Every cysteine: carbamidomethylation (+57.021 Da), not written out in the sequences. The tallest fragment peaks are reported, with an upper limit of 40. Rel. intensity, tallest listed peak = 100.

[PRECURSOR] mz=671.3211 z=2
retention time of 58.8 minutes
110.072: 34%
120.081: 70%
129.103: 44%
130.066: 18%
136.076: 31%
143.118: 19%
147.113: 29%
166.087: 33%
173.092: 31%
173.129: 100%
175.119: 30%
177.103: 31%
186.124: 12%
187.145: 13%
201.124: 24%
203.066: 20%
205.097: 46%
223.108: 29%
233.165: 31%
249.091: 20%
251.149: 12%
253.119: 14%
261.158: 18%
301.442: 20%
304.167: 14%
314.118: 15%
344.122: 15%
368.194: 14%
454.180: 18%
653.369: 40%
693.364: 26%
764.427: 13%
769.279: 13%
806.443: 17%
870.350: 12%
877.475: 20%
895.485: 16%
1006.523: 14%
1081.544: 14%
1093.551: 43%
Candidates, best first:
1. M(+15.99)TSEAIEFLER | very high
Elemental formula: C57H92N14O21S
Mass error: -0.4 ppm
Intensity explained: 25%
Backbone bonds with an ion: 7 of 10
Species: Danio rerio
Marked peaks:
- 120.081: imm F
- 175.119: y1
- 249.091: b2
- 304.167: y2
- 693.364: y5
- 806.443: y6
- 877.475: y7
- 1006.523: y8
- 1093.551: y9

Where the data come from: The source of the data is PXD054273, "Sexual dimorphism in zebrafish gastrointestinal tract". The origin of the sample is Danio rerio. Sample details: material: gastrointestinal tract. Protease: trypsin. The fragmentation method was HCD, and the measurements were made on Q Exactive HF.